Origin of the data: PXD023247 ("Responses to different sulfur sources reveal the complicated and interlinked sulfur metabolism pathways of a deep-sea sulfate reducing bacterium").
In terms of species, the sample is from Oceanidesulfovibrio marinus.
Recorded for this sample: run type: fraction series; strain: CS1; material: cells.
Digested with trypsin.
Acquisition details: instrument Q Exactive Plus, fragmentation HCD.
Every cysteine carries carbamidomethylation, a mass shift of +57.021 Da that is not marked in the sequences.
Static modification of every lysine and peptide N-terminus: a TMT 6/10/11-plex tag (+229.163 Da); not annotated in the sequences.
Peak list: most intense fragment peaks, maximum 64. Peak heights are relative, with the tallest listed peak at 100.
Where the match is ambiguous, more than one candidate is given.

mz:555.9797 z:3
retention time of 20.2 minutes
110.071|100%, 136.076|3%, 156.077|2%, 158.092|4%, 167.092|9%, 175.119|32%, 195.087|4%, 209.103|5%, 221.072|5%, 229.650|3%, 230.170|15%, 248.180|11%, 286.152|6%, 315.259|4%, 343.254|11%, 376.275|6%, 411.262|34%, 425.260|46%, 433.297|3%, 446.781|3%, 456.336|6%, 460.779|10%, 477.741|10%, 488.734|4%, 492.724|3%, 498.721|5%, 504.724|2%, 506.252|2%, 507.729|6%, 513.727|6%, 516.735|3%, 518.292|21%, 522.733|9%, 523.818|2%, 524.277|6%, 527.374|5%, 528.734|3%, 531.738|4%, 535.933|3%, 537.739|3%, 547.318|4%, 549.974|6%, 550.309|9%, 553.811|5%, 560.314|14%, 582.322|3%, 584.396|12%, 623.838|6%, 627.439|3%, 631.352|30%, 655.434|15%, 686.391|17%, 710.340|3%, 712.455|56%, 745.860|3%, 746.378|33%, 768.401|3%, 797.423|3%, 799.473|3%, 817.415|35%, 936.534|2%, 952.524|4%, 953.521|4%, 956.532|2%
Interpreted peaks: 175.119 y_1 +R, 560.314 y_5, 631.352 y_6 +A, 746.378 y_7 +D, 817.415 y_8 +A, 477.741 y_9++ +H, 506.252 y_10++ +G, 343.254 b_1 +I, 456.336 b_2 +L, 527.374 b_3 +A, 584.396 b_4 +G, 655.434 b_5 +A, 712.455 b_6 +G, 425.260 b_7++ +H, 460.779 b_8++ +A, 518.292 b_9++ +D, 553.811 b_10++ +A, 582.322 b_11++ +G, 158.092 y_1-NH3, 286.152 y_2-NH3, 623.838 b_12-H2O++, 315.259 a_1, 627.439 a_5, 549.974 precursor-H2O+++, 167.092 internal GH-CO, 195.087 internal GH, 209.103 internal HA, 110.071 immonium H, 230.170 whole tag, 550.309 precursor-H2O+++ M+1
Top hit: ILAGAGHADAGTVQR
Estimated probability: 99%
Molecular formula: C68[13C]4H121N22[15N]O22; Precursor error: +0.7 ppm; Share of listed intensity explained: 74%; Cleavages seen: 12 of 14; From protein: Heme ABC exporter ATP-binding protein CcmA (ccmA, A0A6P1ZIJ3)
Another precursor seems to contribute: LVEDIHR, charge 2, m/z 555.83; its peaks: 686.391 b_4, 768.401 y_6, 799.473 b_5, 936.534 b_6